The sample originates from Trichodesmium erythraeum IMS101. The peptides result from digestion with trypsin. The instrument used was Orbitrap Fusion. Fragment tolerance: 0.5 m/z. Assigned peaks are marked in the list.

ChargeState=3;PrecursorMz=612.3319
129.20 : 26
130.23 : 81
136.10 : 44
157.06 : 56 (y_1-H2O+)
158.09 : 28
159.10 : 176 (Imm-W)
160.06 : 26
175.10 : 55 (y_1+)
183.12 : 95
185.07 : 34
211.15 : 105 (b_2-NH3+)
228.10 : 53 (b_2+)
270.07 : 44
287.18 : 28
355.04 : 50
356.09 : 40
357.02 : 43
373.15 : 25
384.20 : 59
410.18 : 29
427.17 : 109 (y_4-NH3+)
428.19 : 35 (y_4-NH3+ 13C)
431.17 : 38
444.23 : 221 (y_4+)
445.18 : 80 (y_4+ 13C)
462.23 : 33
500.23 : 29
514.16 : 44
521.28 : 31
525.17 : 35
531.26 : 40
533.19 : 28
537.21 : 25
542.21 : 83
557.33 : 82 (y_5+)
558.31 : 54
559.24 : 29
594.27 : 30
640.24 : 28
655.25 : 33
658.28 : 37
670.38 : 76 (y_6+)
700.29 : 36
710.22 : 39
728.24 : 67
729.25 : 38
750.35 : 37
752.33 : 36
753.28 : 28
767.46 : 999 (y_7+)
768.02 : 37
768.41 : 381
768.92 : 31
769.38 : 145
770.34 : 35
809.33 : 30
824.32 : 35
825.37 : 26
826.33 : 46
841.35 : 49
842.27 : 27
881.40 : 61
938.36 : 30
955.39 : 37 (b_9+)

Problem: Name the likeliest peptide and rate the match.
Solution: LNPDGSGQWIPLIPATR, probability 0.98

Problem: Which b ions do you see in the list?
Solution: b2 and b9.

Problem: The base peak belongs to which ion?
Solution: Peak at m/z 767.46, assigned y_7+: the last 7 residues (PLIPATR), charge 1+.